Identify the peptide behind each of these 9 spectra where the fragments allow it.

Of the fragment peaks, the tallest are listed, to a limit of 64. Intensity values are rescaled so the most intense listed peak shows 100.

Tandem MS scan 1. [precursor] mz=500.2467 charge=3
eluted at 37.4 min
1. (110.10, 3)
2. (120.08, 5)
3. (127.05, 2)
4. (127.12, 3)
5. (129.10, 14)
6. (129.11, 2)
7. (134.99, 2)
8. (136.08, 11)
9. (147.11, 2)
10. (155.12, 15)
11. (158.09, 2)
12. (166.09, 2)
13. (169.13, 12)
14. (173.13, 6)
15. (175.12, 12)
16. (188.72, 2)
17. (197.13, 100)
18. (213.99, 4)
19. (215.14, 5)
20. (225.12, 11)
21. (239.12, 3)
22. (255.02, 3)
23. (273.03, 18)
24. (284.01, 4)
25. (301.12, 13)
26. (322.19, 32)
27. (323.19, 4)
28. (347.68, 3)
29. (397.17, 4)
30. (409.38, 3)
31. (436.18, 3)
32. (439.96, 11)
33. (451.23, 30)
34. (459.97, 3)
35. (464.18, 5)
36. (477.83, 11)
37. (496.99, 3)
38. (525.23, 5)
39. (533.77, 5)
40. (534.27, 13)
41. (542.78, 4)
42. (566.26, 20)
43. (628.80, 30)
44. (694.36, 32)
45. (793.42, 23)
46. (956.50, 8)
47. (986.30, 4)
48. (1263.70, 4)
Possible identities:
1. (+42.01)-SLGDQYVKDEFR | 0.99
Calculated monoisotopic mass: 1497.7100 Da
Share of listed intensity explained: 53%
Protein's organism: Homo sapiens
Observed mass: 1497.718 Da
Stretches of unproven order: S1-L2, G3-D4
Peak identities: 120.08 [imm(F)], 136.08 [imm(Y)], 158.09 [y1-NH3], 175.12 [y1], 215.14 [a2], 225.12 [b2-H2O], 301.12 [int(GDQ)], 322.19 [y2], 347.68 [y5++], 397.17 [b4-H2O], 451.23 [y3], 464.18 [int(GDQY)], 525.23 [b5-H2O], 533.77 [y8-H2O++], 534.27 [y8-NH3++], 542.78 [y8++], 566.26 [y4], 628.80 [y10++], 694.36 [y5], 793.42 [y6], 956.50 [y7]

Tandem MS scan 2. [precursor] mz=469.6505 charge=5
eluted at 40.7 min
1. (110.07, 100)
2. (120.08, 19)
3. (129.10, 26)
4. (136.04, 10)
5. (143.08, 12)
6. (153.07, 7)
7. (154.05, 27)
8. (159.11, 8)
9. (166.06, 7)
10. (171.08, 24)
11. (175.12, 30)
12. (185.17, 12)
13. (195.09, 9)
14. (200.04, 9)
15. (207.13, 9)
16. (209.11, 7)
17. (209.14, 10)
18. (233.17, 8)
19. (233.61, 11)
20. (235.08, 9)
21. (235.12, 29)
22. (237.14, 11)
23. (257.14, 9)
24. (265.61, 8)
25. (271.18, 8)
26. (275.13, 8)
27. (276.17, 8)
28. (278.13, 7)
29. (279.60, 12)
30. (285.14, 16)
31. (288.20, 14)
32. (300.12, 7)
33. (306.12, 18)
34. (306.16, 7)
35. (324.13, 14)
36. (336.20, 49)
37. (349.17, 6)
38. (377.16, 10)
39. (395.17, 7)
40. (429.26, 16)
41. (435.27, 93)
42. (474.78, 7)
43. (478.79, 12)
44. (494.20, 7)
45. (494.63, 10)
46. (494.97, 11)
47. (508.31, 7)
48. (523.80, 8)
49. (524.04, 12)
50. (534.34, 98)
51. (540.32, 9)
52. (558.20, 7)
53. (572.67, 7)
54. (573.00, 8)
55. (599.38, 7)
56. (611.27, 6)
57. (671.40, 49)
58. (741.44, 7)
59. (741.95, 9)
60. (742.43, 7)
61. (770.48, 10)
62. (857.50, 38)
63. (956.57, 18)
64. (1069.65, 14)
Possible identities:
1. SM(+15.99)EGHAPHHFKLVSVHVFIR | 0.99
Calculated monoisotopic mass: 2343.2059 Da
Share of listed intensity explained: 80%
Protein's organism: Homo sapiens
Observed mass: 2343.216 Da
Stretches of unproven order: S1-M2, E3-H5, H9-F10
Peak identities: 110.07 [imm(H)], 120.08 [imm(F)], 171.08 [b2-CH4SO], 175.12 [y1], 195.09 [int(GH)], 207.13 [int(PH-CO)], 209.11 [int(HA)], 209.14 [int(VH-CO)], 235.08 [b2], 235.12 [int(PH)], 237.14 [int(VH)], 257.14 [int(HF-CO)], 271.18 [y2-NH3], 275.13 [int(HH)], 276.17 [int(FK)], 279.60 [b5++], 285.14 [int(HF)], 288.20 [y2], 300.12 [b3-CH4SO], 306.12 [b6-H2O++], 306.16 [int(HAP)], 324.13 [int(EGH)], 336.20 [y5++], 395.17 [int(EGHA)], 429.26 [y7++], 435.27 [y3], 478.79 [y8++], 494.20 [b5-CH4SO], 494.63 [y12+++], 494.97 [y12+++ 13C], 534.34 [y4], 540.32 [y13+++], 558.20 [b5], 572.67 [y14+++], 573.00 [y14+++ 13C], 599.38 [y10++], 671.40 [y5], 741.44 [y12++], 741.95 [y12++ 13C], 770.48 [y6], 857.50 [y7], 956.57 [y8], 1069.65 [y9]

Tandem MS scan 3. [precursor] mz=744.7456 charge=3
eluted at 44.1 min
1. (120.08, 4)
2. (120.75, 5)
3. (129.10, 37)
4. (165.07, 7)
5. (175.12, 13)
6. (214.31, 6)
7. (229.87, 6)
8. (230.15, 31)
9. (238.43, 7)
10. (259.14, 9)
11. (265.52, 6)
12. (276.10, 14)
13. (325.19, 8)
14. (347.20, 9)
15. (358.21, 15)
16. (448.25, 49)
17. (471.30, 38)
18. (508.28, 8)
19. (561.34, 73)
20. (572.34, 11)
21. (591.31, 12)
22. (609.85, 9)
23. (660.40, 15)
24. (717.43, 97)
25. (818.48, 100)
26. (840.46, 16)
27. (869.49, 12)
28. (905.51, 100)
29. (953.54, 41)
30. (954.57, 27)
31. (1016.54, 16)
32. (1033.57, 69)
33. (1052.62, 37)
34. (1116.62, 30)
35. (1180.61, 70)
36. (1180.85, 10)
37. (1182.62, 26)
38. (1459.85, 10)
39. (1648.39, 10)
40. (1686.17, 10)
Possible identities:
1. TKQLTGPNLVM(+15.99)QSTGVLTATR | 0.99
Calculated monoisotopic mass: 2231.1944 Da
Share of listed intensity explained: 80%
Protein's organism: Homo sapiens
Observed mass: 2231.215 Da
Stretches of unproven order: T1-K2, G6-N8, A19-T20
Peak identities: 175.12 [y1], 230.15 [b2], 259.14 [y2-NH3], 276.10 [int(M(+15.99)Q)], 325.19 [int(PNL)], 347.20 [y3], 358.21 [b3], 448.25 [y4], 471.30 [b4], 561.34 [y5], 572.34 [b5], 660.40 [y6], 717.43 [y7], 818.48 [y8], 840.46 [b8], 905.51 [y9], 953.54 [b9], 1016.54 [y10-NH3], 1033.57 [y10], 1052.62 [b10], 1180.61 [y11], 1182.62 [b11-NH3]

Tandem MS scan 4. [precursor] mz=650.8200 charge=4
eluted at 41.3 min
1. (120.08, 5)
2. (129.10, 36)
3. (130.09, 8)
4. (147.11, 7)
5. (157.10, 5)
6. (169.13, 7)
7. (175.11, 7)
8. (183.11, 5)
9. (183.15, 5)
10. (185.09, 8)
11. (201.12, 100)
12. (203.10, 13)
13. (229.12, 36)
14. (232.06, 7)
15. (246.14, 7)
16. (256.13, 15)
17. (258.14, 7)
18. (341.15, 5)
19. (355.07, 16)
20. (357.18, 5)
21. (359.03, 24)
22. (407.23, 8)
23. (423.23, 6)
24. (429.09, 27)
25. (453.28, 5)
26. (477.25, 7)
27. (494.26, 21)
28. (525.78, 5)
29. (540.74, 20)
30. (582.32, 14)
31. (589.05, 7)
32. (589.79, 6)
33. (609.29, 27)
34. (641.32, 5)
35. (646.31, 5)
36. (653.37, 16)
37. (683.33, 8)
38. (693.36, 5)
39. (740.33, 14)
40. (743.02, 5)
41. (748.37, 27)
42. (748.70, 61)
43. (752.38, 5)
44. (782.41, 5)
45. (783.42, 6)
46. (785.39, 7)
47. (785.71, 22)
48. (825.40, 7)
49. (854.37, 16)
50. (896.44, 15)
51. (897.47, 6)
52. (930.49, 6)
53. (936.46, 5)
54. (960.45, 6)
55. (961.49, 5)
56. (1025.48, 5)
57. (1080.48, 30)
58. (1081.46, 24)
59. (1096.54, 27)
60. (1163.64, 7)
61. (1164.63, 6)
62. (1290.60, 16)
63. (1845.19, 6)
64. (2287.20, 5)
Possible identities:
1. DLQPVKQEN(+0.98)EKPLPENMDAFEK | 0.60
2. DLQPVKQ(+0.98)ENEKPLPENMDAFEK | 0.30
Protein's organism: Homo sapiens
Observed mass: 2599.251 Da
Peak identities under the best match: 120.08 [imm(F)], 129.10 [y1-H2O], 130.09 [y1-NH3], 147.11 [y1], 201.12 [a2], 229.12 [b2], 258.14 [y2-H2O], 341.15 [int(PEN)], 357.18 [b3], 423.23 [y3], 453.28 [int(QPVK)], 494.26 [y4], 540.74 [y9++], 582.32 [int(PVKQE)], 609.29 [y5], 646.31 [precursor-H2O++++], 683.33 [y17+++], 740.33 [y6], 748.70 [y19+++], 752.38 [b13-NH3++], 854.37 [y7], 960.45 [y16++], 1080.48 [y9], 1290.60 [y11]

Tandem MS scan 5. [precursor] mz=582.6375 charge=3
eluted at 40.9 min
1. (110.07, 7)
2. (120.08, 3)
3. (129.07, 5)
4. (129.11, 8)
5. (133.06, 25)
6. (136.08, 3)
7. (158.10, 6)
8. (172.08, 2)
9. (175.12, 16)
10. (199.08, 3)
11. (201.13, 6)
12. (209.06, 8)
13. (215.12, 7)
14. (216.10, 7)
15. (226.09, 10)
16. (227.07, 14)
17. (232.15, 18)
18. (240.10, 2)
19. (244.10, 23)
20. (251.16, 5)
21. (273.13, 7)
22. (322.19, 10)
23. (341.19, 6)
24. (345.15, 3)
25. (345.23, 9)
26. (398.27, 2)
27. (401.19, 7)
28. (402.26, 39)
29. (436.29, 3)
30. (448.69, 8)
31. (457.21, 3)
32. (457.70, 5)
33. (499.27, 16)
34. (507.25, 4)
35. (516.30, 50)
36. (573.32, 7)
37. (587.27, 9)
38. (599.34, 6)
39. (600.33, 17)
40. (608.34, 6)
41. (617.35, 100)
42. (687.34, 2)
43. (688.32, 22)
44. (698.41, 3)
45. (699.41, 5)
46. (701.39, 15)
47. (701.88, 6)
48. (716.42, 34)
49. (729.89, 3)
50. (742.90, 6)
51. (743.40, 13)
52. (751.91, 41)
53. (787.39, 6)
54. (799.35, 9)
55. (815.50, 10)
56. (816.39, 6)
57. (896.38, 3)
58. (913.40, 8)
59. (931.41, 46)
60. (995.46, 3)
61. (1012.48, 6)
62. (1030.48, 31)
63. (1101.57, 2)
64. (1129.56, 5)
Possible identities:
1. DQTWKEDIITNGLGR | 0.60
2. none of these | 0.40
Observed mass: 1744.891 Da
Peak identities: 599.34 [y6-H2O], 608.34 [y11++], 742.90 [y13-H2O++], 743.40 [y13-NH3++], 751.91 [y13++], 1129.56 [b9]

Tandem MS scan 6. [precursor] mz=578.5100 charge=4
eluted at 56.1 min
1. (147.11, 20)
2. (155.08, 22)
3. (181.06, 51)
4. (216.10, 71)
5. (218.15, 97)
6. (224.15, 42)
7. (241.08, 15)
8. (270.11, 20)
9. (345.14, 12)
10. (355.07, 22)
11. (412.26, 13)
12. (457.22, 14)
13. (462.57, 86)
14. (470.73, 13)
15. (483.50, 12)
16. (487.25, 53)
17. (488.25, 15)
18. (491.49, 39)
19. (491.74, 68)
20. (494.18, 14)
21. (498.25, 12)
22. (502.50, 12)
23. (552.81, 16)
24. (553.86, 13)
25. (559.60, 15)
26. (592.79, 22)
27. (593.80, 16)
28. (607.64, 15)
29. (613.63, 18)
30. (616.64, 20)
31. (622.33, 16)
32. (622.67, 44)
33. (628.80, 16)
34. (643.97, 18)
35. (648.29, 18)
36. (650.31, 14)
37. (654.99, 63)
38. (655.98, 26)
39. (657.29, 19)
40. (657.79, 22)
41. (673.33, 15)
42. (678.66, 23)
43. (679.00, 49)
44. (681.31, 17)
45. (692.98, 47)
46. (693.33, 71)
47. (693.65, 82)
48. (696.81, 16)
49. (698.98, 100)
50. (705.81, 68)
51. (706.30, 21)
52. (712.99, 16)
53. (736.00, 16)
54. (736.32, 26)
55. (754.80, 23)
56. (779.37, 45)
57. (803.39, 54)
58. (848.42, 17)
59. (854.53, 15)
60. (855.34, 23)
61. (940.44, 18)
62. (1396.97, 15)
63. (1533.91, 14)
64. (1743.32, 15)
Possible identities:
1. SQEEAAHTSGQ(+0.98)PFHSTGAPGDAK | 0.65
2. SQEEAAHTSGQPFHSTGAPGDAK at M+1 | 0.25
Protein's organism: Homo sapiens
Observed mass: 2310.011 Da
Peak identities under the best match: 147.11 [y1], 216.10 [b2], 218.15 [y2], 345.14 [b3], 470.73 [y10++], 487.25 [y5], 592.79 [y12++], 803.39 [y9], 940.44 [y10]

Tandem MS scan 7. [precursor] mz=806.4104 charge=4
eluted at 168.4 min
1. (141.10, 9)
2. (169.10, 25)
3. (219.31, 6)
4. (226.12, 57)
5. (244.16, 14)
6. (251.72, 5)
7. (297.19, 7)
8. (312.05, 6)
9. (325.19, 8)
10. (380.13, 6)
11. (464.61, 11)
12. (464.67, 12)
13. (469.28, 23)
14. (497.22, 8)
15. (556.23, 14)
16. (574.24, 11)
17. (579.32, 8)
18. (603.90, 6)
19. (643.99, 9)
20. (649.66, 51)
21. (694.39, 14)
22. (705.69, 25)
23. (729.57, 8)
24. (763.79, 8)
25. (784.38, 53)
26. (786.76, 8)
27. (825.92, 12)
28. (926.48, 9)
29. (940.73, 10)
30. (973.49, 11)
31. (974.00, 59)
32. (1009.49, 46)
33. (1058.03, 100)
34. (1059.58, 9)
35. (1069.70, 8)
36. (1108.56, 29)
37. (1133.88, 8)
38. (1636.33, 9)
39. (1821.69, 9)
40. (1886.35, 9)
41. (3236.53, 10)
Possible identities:
1. SPSSSQPLPQVPAPAQSQTQ(+0.98)FHVQPQPQPK | 0.30
2. SPSSSQPLPQVPAPAQSQTQFHVQ(+0.98)PQPQPK | 0.30
3. SPSSSQPLPQVPAPAQSQ(+0.98)TQFHVQPQPQPK | 0.25
Protein's organism: Homo sapiens
Observed mass: 3221.612 Da
Peak identities under the best match: 141.10 [int(PA-CO)], 169.10 [int(PA)], 226.12 [int(QP)], 244.16 [y2], 325.19 [int(PQV)], 469.28 [y4], 556.23 [b6-H2O], 574.24 [b6], 649.66 [y17+++], 694.39 [y6], 705.69 [y19+++], 784.38 [b8], 825.92 [y14++], 926.48 [y25+++], 974.00 [y17++], 1009.49 [b10], 1058.03 [y19++], 1108.56 [b11]

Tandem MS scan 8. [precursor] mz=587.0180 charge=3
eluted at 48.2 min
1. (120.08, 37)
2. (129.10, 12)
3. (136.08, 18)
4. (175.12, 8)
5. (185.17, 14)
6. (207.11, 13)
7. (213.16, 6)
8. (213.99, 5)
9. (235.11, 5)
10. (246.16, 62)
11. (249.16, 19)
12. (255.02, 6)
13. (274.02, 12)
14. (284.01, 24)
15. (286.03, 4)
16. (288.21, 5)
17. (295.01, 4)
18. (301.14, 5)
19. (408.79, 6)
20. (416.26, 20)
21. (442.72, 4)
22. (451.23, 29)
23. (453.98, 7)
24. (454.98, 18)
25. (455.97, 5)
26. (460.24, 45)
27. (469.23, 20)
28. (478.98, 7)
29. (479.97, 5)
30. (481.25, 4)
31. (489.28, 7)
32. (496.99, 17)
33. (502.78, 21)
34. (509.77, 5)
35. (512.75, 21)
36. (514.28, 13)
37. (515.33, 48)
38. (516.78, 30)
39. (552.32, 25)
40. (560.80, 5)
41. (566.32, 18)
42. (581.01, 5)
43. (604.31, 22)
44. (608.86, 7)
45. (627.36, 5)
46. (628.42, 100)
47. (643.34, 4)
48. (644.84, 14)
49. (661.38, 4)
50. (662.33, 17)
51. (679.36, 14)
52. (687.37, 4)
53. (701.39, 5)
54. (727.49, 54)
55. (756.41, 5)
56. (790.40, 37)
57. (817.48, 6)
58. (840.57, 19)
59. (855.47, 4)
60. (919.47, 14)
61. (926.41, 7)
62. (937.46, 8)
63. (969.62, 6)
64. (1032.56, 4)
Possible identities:
1. YIRNDKELVLVQLR | 0.99
Calculated monoisotopic mass: 1758.0152 Da
Share of listed intensity explained: 49%
Protein's organism: Homo sapiens
Observed mass: 1758.032 Da
Stretches of unproven order: Y1-D5
Peak identities: 136.08 [imm(Y)], 175.12 [y1], 185.17 [int(LV-CO)], 213.16 [int(LV)], 249.16 [a2], 288.21 [y2], 416.26 [y3], 451.23 [b7-H2O++], 460.24 [b7++], 514.28 [int(RNDK)], 515.33 [y4], 516.78 [b8++], 566.32 [b9++], 581.01 [precursor-H2O+++], 628.42 [y5], 662.33 [b5], 727.49 [y6], 840.57 [y7], 919.47 [b7], 969.62 [y8], 1032.56 [b8]

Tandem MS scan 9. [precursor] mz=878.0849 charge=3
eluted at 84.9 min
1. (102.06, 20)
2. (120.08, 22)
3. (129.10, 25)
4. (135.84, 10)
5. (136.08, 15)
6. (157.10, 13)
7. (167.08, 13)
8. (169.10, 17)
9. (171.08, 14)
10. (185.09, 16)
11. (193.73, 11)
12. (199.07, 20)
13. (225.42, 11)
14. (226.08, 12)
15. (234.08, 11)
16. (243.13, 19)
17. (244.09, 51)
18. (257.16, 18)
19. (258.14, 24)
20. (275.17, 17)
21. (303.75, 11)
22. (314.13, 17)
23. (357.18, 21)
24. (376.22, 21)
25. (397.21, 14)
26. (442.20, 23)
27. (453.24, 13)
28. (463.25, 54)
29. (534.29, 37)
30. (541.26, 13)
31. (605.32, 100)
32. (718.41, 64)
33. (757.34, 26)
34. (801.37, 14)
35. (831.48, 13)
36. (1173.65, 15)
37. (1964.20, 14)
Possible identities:
1. TDPSEQVEGNC(+57.02)EIVNELIAASTQK | 0.90
Calculated monoisotopic mass: 2631.2334 Da
Share of listed intensity explained: 77%
Protein's organism: Homo sapiens
Observed mass: 2631.233 Da
Stretches of unproven order: T1-P3, S4-V7, E8-I13, V14-L17, Q23-K24
Peak identities: 102.06 [imm(E)], 129.10 [y1-H2O], 157.10 [int(PS-CO)], 167.08 [int(PS-H2O)], 185.09 [int(PS)], 199.07 [b2-H2O], 226.08 [int(NE-H2O)], 243.13 [int(EI)], 244.09 [int(NE)], 257.16 [y2-H2O], 258.14 [y2-NH3], 275.17 [y2], 314.13 [b3], 357.18 [int(EQV)], 376.22 [y3], 442.20 [int(PSEQ)], 463.25 [y4], 534.29 [y5], 541.26 [int(PSEQV)], 605.32 [y6], 718.41 [y7], 757.34 [b7], 1173.65 [y11]

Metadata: The sample was taken from Homo sapiens. Digestion enzyme: trypsin. Fragmentation was done with HCD.